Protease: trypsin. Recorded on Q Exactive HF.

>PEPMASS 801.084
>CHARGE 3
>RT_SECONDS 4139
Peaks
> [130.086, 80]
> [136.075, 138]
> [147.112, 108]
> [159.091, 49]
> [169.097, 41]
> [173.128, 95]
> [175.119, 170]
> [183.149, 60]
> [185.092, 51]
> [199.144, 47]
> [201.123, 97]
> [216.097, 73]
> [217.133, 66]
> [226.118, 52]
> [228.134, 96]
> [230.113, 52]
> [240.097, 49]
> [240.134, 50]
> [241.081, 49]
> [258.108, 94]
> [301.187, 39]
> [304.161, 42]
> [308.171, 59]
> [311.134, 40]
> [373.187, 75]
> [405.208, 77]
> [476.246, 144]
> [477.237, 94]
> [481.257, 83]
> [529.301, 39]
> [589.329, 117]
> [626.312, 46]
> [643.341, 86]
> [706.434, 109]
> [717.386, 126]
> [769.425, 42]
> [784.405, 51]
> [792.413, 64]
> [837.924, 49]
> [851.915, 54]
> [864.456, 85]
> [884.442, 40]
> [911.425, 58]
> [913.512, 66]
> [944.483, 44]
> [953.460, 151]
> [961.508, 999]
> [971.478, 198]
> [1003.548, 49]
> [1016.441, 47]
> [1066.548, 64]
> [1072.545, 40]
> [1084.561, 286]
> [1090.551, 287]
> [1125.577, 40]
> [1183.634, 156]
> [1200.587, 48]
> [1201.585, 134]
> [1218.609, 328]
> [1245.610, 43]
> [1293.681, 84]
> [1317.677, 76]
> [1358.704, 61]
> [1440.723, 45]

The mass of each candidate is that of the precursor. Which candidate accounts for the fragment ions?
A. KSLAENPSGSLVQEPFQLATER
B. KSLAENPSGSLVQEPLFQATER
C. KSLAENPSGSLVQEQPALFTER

Select A (KSLAENPSGSLVQEPFQLATER). b and y ions matched in the spectrum: 19 for A, 17 for B and 15 for C.

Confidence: 99%
Identified fragments: 173.128: int(SL-CO), 175.119: y1+, 185.092: int(PS), 201.123: int(SL), 228.134: int(VQ), 230.113: y4-NH3++, 240.097: int(QE-H2O), 258.108: int(QE), 304.161: y2+, 373.187: int(PFQ), 405.208: y3+, 476.246: y4+, 477.237: b10-H2O++, 481.257: y8++, 529.301: b5+, 589.329: y5+, 626.312: b6-NH3+, 643.341: b6+, 717.386: y6+, 864.456: y7+, 884.442: b9+, 944.483: y8-NH3+, 953.460: b10-H2O+, 961.508: y8+, 971.478: b10+, 1066.548: b11-H2O+, 1072.545: y9-H2O+, 1084.561: b11+, 1090.551: y9+, 1183.634: b12+, 1201.585: y10-NH3+, 1218.609: y10+, 1293.681: b13-H2O+, 1317.677: y11+, 1440.723: b14+